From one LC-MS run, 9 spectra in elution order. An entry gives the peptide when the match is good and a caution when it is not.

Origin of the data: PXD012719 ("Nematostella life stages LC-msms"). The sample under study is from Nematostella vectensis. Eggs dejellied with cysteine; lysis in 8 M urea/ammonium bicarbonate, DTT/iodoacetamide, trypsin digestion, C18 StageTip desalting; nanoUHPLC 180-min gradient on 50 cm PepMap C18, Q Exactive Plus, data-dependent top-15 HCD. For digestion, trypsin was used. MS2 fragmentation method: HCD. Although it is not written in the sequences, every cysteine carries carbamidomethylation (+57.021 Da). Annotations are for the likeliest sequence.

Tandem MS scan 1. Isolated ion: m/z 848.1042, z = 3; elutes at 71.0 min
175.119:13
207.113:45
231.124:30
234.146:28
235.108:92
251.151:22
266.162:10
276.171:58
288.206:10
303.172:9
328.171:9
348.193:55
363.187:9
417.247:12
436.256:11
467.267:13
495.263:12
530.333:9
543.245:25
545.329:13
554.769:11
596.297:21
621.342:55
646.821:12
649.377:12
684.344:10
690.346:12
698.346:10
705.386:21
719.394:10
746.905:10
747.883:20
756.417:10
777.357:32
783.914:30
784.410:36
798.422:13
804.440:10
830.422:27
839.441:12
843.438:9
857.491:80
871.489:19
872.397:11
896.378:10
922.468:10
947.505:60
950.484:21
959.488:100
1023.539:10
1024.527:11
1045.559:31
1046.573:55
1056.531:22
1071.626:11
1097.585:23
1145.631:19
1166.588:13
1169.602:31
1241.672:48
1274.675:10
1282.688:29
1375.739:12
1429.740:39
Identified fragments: {"207.11": "a2", "234.15": "y2", "235.11": "b2", "303.17": "b5-18^2+", "348.19": "b3", "363.19": "y3", "467.27": "a4", "495.26": "b4", "543.25": "PSDDK internal", "698.35": "b12^2+", "719.39": "y6", "747.88": "b13^2+", "830.42": "y7-18", "922.47": "b8", "947.51": "y8", "950.48": "y17-18^2+", "959.49": "y17^2+", "1023.54": "y18^2+", "1046.57": "y9", "1145.63": "y10", "1274.68": "y11", "1375.74": "y12"}
Top hit: YAIFKPSDDKTEVVVEEKVESK as its M+2 isotope 0.90
Mods: none
Protein match: ADF-H domain-containing protein (NEMVEDRAFT_v1g204136, A7RYT0)
Precursor neutral mass: 2541.291 Da (M+2 peak)
Residues the ladder does not order: Y1-A2, P6-D8, D9-K10, V15-E16, E17-V19, S21-K22

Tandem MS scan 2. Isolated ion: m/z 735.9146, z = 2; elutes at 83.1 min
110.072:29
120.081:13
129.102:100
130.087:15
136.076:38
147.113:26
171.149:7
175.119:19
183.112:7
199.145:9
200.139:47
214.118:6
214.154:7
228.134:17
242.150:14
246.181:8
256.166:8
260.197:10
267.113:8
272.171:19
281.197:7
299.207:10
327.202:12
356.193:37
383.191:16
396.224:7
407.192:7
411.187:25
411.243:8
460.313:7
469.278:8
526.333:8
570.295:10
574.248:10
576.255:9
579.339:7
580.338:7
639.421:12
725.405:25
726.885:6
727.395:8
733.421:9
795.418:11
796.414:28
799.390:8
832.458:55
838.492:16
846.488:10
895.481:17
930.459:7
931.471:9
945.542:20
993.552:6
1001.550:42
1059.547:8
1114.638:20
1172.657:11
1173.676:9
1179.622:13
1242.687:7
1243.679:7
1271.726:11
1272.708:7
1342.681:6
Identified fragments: {"110.07": "immonium H", "136.08": "immonium Y", "175.12": "y1", "200.14": "a2", "228.13": "b2", "356.19": "b3", "411.24": "y3", "469.28": "b4", "725.41": "y6", "832.46": "b7", "838.49": "y7", "1001.55": "y8", "1114.64": "y9", "1179.62": "b10-17", "1242.69": "y10", "1243.68": "y10 iso1"}
Top hit: NLQIYISNIHVR as its M+1 isotope 0.99
Mods: none
Protein match: Tudor domain-containing protein (NEMVEDRAFT_v1g246510, A7SP53)
Precursor neutral mass: 1469.815 Da (M+1 peak)
Residues the ladder does not order: N1-L2, N8-I9, H10-V11

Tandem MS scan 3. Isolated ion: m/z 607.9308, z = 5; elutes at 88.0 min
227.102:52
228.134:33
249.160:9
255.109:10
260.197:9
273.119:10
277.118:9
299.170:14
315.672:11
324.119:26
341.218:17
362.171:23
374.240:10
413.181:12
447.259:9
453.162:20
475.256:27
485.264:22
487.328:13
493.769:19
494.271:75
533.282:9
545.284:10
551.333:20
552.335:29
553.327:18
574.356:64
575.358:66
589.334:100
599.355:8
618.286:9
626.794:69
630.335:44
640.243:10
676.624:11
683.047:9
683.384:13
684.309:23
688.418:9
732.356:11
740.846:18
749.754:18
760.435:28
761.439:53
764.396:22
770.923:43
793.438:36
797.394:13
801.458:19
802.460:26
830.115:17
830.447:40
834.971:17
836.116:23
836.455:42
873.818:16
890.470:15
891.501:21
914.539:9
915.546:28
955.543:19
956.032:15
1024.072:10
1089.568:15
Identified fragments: {"255.11": "GNT-18 internal", "273.12": "GNT internal", "315.67": "y5^2+", "447.26": "GYII internal", "533.28": "y4", "630.34": "y5", "683.05": "y18^3+", "683.38": "y18^3+ iso1", "749.75": "y20^3+", "770.92": "y14^2+", "793.44": "y21^3+", "834.97": "y15^2+", "836.12": "y22^3+", "836.46": "y22^3+ iso1", "873.82": "y23^3+", "955.54": "y17^2+", "1024.07": "y18^2+", "1089.57": "b21^2+"}
Top hit: AAGNTLQMSIHQLKPGRPGGYIIPFNPR as its M+2 isotope 0.90
Mods: none
Protein match: ADP-ribosylhydrolase ARH1 (NEMVEDRAFT_v1g173734, A7SS50)
Precursor neutral mass: 3034.618 Da (M+2 peak)
Residues the ladder does not order: A1-T5, S9-I10, Q12-L13, P15-Y21, F25-R28

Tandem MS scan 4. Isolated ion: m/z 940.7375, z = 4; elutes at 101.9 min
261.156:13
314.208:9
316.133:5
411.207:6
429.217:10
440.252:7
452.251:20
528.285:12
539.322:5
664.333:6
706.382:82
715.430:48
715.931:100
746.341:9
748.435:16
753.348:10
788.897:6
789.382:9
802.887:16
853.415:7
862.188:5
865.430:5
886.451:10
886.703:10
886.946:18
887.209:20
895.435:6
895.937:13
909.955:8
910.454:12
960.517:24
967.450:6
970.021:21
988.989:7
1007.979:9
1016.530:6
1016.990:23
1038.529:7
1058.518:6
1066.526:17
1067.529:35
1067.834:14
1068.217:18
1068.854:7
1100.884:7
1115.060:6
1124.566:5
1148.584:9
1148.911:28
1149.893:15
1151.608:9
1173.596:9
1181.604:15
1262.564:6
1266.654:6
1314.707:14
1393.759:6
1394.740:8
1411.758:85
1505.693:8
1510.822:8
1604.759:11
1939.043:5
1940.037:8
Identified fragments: {"261.16": "y2", "314.21": "b3", "316.13": "PMS internal", "429.22": "IPMS internal", "440.25": "b5-18", "452.25": "PPEK internal", "528.29": "PMSIV internal", "539.32": "b6-18", "664.33": "PPEKPD internal", "706.38": "y13^2+", "748.44": "y7", "853.42": "b15^2+", "886.45": "y32^4+", "886.70": "y32^4+ iso1", "886.95": "y32^4+ iso2", "909.96": "b16^2+", "910.45": "b16^2+ iso1", "960.52": "y9", "970.02": "y18^2+", "1038.53": "y27^3+", "1058.52": "b19-18^2+", "1067.53": "b19^2+", "1115.06": "b20-18^2+", "1148.58": "y31^3+", "1148.91": "y31^3+ iso1", "1173.60": "b21^2+", "1181.60": "y32^3+", "1314.71": "y12", "1393.76": "y13-18", "1394.74": "y13-17", "1411.76": "y13", "1510.82": "y14", "1939.04": "y18", "1940.04": "y18 iso1"}
Top hit: TIVGSVSEFCLHHTHIPMSIVPPEKPDGLGFINK as its M+3 isotope 0.90
Mods: only the fixed ones
Protein match: UspA domain-containing protein (NEMVEDRAFT_v1g240837, A7RUT2)
Precursor neutral mass: 3758.921 Da (M+3 peak)
Residues the ladder does not order: T1-I2, G4-S7, E8-H15, P17-S19, P23-K25, P26-D27, G28-I32, N33-K34

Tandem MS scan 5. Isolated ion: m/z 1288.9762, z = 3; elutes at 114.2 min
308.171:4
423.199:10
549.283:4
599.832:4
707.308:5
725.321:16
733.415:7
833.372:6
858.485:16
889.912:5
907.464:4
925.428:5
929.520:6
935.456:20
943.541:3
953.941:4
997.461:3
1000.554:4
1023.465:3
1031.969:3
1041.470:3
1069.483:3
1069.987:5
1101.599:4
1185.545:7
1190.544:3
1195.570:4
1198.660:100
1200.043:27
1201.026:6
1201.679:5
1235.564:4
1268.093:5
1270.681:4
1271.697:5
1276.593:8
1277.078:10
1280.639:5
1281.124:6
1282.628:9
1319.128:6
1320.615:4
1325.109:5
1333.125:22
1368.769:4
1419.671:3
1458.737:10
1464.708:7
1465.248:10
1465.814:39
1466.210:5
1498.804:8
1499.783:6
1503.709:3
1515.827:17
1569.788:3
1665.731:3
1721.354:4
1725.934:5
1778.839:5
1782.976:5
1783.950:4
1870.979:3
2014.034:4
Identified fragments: {"308.17": "b3", "423.20": "b4", "549.28": "y5", "599.83": "y12^2+", "707.31": "b7-18", "725.32": "b7", "733.42": "y15^2+", "833.37": "b15^2+", "858.49": "y8", "889.91": "b16^2+", "907.46": "a9", "925.43": "b17^2+", "929.52": "y9", "935.46": "b9", "953.94": "b18^2+", "997.46": "b19^2+", "1000.55": "y10", "1031.97": "b20-18^2+", "1069.48": "b21^2+", "1069.99": "b21^2+ iso1", "1101.60": "y11", "1190.54": "b23-18^2+", "1195.57": "b11", "1198.66": "y12", "1276.59": "b25^2+", "1333.13": "b26^2+", "1368.77": "y14", "1419.67": "b13", "1464.71": "y29^2+", "1465.81": "y15", "1569.79": "y31^2+", "1665.73": "b15", "1725.93": "y17", "1778.84": "b16", "1782.98": "y18", "2014.03": "y21"}
Top hit: HGIDSSQPLPYSHMDIAGSSGPYPGIPTAAPIVAMATR as its M+2 isotope 0.99
Mods: none
Protein match: Cytosol aminopeptidase domain-containing protein (NEMVEDRAFT_v1g189660, A7SGM8)
Precursor neutral mass: 3863.907 Da (M+2 peak)
Residues the ladder does not order: H1-I3, S5-Q7, P8-L9, P10-Y11, S12-H13, M14-D15, P22-Y23, P31-V33, A34-R38

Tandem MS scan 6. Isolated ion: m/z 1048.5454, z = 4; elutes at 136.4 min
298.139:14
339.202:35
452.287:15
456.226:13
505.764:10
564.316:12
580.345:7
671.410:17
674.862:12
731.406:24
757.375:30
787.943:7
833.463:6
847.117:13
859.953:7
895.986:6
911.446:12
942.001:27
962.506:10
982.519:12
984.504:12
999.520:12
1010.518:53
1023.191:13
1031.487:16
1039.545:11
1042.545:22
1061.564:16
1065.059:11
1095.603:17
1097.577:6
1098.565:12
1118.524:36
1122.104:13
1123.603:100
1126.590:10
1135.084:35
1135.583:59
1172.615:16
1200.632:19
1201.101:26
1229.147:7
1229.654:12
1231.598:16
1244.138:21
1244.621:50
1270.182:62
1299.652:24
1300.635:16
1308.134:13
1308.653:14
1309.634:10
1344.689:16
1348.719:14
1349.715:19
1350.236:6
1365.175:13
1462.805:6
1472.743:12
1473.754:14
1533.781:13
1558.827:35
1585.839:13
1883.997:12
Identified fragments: {"339.20": "LPQ internal", "452.29": "LPQL internal", "456.23": "b8^2+", "505.76": "b9^2+", "564.32": "y4", "580.35": "PQLLQ internal", "674.86": "b12^2+", "731.41": "b13^2+", "757.38": "b6", "787.94": "b14^2+", "911.45": "b8", "942.00": "y16^2+", "999.52": "y17^2+", "1010.52": "b9", "1023.19": "y27^3+", "1031.49": "y8", "1095.60": "a10", "1098.57": "y19-17^2+", "1118.52": "y9", "1123.60": "b10", "1126.59": "y20-18^2+", "1135.58": "y20^2+", "1201.10": "y21^2+", "1231.60": "y10", "1244.62": "y22^2+", "1299.65": "y23-18^2+", "1308.65": "y23^2+", "1344.69": "y11", "1348.72": "b12", "1349.72": "b12 iso1", "1365.18": "y24^2+", "1472.74": "y12", "1473.75": "y12 iso1", "1585.84": "y13"}
Top hit: RMVQQNPGVLPQLLQSMGQSN(deam)PSLLQLISSHQDEFIR as its M+1 isotope 0.40 / RMVQQNPGVLPQLLQSMGQSNPSLLQLISSHQDEFIR as its M+2 isotope 0.25 / RMVQQNPGVLPQLLQ(deam)SMGQSNPSLLQLISSHQDEFIR as its M+1 isotope 0.15 / RMVQQNPGVLPQLLQSMGQ(deam)SNPSLLQLISSHQDEFIR as its M+1 isotope 0.10
Protein match: UV excision repair protein RAD23 (NEMVEDRAFT_v1g246958, A7SRL4)
Precursor neutral mass: 4190.152 Da (M+1 peak)

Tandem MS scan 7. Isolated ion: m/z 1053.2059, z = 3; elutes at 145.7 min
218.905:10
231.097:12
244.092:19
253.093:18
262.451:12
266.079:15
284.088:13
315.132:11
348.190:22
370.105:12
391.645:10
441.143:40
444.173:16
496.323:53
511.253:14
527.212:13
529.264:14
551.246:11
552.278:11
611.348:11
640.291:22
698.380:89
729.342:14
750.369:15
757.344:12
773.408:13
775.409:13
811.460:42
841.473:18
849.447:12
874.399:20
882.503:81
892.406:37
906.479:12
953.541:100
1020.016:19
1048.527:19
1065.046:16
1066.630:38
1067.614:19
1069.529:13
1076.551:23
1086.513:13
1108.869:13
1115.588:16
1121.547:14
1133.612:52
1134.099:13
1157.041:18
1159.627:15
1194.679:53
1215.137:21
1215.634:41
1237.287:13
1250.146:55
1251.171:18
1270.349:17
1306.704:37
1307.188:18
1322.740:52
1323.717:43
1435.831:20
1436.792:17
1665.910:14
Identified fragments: {"231.10": "ET internal", "244.09": "EGG internal", "253.09": "DH internal", "315.13": "b4", "348.19": "LAY internal", "444.17": "b5", "496.32": "y4", "527.21": "b6-18", "611.35": "y5", "640.29": "b7-18", "698.38": "y6", "729.34": "b8", "811.46": "y7", "874.40": "b9-18", "882.50": "y8", "892.41": "b9", "953.54": "y9", "1020.02": "y18^2+", "1066.63": "y10", "1076.55": "y19^2+", "1194.68": "y11", "1250.15": "y22^2+", "1306.70": "y23^2+", "1322.74": "y12", "1435.83": "y13", "1665.91": "y15"}
Top hit: AEGGETLAYLIEEDTELQQLAAISDHLVK as its M+1 isotope 0.99
Mods: none
Protein match: Armadillo repeat-containing protein 8 (NEMVEDRAFT_v1g162089, A7RRY8)
Precursor neutral mass: 3156.596 Da (M+1 peak)
Residues the ladder does not order: A1-G4, E12-D14, T15-E16, H26-K29

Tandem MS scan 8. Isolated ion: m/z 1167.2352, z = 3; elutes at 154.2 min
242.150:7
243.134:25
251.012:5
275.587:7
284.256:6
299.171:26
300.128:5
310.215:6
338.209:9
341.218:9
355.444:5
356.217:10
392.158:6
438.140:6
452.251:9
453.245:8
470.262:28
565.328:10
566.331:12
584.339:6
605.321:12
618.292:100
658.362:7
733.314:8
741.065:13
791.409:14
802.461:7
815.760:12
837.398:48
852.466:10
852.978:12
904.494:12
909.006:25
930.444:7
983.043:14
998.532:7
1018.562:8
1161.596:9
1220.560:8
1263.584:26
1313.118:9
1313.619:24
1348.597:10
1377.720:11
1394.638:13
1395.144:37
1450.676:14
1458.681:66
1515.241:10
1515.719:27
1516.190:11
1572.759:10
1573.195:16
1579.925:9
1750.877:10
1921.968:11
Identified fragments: {"242.15": "IGA internal", "243.13": "b2", "299.17": "VQA internal", "338.21": "b3-18", "341.22": "LLN internal", "356.22": "b3", "452.25": "b4-18", "470.26": "b4", "565.33": "b5-18", "566.33": "b5-18 iso1", "618.29": "y5", "733.31": "y6", "1263.58": "y20^2+", "1313.12": "y21^2+", "1313.62": "y21^2+ iso1", "1394.64": "y22^2+", "1395.14": "y22^2+ iso1", "1458.68": "y24^2+", "1515.24": "y25^2+"}
Top hit: ELLNIGAYVSWIQDHLVQAEYWHDPMNEK as its M+1 isotope 0.90
Mods: none
Protein match: Palmitoyl-protein thioesterase 1 (NEMVEDRAFT_v1g187212, A7S9F2)
Precursor neutral mass: 3498.684 Da (M+1 peak)
Residues the ladder does not order: E1-L2, G6-A7, S10-H23, P25-K29

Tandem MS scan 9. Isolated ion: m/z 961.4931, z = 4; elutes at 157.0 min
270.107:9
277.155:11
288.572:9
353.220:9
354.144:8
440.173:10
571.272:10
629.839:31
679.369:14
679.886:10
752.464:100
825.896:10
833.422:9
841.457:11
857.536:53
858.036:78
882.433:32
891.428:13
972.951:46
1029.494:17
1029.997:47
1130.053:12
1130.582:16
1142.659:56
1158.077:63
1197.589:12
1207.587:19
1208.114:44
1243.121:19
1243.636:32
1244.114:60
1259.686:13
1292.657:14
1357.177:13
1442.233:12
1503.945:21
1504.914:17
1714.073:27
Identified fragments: {"277.16": "b2", "825.90": "y15^2+", "882.43": "y16-18^2+", "891.43": "y16^2+", "972.95": "y17^2+", "1029.49": "y18^2+", "1030.00": "y18^2+ iso1", "1158.08": "y21^2+", "1207.59": "y22^2+", "1243.12": "y23^2+", "1292.66": "y24^2+"}
Top hit: YLSDPTVLAGLGAVAVGSLLYMATRPSESACPVNPHK as its M+1 isotope 0.90
Mods: only the fixed ones
Protein match: Long-chain-fatty-acid--CoA ligase (NEMVEDRAFT_v1g239941, A7RQC0)
Precursor neutral mass: 3841.943 Da (M+1 peak)
Residues the ladder does not order: Y1-L2, S3-A13, G17-L19, A23-K37